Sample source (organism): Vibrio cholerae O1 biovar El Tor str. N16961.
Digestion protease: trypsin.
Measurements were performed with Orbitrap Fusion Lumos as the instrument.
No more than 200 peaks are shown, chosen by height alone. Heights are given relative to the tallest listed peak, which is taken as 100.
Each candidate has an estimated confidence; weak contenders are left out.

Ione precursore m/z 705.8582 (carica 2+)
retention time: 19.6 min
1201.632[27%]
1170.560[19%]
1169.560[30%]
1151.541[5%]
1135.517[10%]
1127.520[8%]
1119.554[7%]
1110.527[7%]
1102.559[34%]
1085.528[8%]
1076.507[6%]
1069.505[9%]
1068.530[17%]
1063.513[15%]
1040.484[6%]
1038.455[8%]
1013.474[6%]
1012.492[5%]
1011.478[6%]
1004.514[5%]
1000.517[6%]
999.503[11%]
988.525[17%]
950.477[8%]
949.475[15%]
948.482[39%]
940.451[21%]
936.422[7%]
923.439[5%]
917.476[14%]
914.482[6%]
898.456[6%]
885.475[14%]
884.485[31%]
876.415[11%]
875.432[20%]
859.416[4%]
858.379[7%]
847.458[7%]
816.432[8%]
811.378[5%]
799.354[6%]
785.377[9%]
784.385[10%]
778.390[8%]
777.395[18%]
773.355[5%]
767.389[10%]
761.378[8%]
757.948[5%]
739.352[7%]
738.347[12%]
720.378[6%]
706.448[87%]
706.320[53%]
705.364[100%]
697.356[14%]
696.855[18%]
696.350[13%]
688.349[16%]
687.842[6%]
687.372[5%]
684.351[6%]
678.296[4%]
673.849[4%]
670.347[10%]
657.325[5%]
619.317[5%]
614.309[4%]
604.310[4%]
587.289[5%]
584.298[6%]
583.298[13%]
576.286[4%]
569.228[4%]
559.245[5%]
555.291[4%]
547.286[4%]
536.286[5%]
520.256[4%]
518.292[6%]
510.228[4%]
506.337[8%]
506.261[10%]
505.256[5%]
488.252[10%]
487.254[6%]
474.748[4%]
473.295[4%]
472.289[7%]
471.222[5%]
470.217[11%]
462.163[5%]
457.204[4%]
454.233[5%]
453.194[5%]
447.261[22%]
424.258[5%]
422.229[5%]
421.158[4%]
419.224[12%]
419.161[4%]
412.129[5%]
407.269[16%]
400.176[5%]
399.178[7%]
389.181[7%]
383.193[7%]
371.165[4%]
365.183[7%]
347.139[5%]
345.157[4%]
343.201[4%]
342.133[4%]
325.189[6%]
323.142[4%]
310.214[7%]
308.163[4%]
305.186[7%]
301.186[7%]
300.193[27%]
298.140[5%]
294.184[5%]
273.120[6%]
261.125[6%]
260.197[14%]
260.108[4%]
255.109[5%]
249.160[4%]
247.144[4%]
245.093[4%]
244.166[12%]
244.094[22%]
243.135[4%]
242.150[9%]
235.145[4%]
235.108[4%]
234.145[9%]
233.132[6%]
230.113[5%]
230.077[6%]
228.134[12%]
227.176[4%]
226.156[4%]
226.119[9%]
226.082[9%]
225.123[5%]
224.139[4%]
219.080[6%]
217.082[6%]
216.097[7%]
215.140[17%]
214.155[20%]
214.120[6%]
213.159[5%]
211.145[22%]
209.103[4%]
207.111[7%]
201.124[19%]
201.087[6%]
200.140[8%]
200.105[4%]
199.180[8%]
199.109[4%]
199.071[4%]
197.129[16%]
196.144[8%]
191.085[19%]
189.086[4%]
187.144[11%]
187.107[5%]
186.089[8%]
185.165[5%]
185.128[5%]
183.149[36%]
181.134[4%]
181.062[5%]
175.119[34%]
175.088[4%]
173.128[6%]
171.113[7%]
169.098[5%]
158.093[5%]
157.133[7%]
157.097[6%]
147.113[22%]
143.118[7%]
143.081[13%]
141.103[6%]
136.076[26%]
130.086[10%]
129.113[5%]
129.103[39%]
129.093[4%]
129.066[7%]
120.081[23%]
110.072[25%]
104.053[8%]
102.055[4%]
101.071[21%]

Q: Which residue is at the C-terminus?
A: R, that is, arginine.

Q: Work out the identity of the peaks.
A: 175.119 (y1 +R); 520.256 (y4 +VMD); 619.317 (y5 +V); 720.378 (y6 +T); 777.395 (y7 +G); 940.451 (y8 +Y); 1011.478 (y9 +A); 1068.530 (y10 +G); 1169.560 (y11 +T); 242.150 (b2 +QL); 343.201 (b3 +T); 158.093 (y1-NH3); 273.120 (y2-NH3); 923.439 (y8-NH3); 1151.541 (y11-H2O); 576.286 (y11-H2O^2); 224.139 (b2-H2O); 225.123 (b2-NH3); 325.189 (b3-H2O); 383.193 (b4-NH3); 454.233 (b5-NH3); 101.071 (a1); 214.155 (a2); 696.855 (prec-H2O^2); 104.053 (Imm-M); 129.113 (Imm-R); 136.076 (Imm-Y); 697.356 (prec-H2O^2+i); 1170.560 (y11+i)

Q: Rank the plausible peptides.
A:
* QLTGAYGTVVMDR | 0.99
Probably mixed in: SMQDPISDM(+15.99)LTR (2+, m/z 705.32): 219.080 (b2); 347.139 (b3); 462.163 (b4); 536.286 (y4); 738.347 (y6); 948.482 (y8); 1063.513 (y9)